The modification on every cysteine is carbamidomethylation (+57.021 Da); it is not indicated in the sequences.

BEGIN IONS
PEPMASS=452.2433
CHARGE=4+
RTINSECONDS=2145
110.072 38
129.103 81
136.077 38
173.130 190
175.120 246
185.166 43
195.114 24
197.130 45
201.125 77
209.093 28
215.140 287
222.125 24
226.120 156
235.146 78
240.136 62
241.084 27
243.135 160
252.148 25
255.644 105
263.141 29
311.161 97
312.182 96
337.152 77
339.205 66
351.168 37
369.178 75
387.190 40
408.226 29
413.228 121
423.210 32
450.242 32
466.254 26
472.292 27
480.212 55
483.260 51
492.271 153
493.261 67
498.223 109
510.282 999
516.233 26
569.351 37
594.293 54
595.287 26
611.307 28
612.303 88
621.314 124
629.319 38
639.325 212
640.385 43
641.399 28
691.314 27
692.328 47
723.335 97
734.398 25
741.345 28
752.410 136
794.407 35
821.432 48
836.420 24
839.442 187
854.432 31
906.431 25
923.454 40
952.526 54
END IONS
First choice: IEEKEPQISIEPTHR
P(correct): 99%
Next best: none found
Modifications: none | Calculated monoisotopic mass: 1804.9319 Da | Mass error: +6.7 ppm
Peak identities: 175.120: y1 | 312.182: y2 | 413.228: y3 | 510.282: y4 | 255.644: y4(2+) | 639.325: y5 | 752.410: y6 | 839.442: y7 | 952.526: y8 | 243.135: b2 | 629.319: b5 | 854.432: b7 | 492.271: y4-H2O | 621.314: y5-H2O | 311.161: y5-H2O(2+) | 734.398: y6-H2O | 821.432: y7-H2O | 611.307: b5-H2O | 836.420: b7-H2O | 215.140: a2 | 173.130: IS-CO internal | 201.125: IS internal | 226.120: PQ internal | 339.205: PQI internal | 369.178: EEK-H2O internal | 387.190: EEK internal | 483.260: KEPQ internal | 516.233: EEKE internal | 110.072: Imm-H

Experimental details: Organism of origin: Homo sapiens. The fragmentation method was HCD.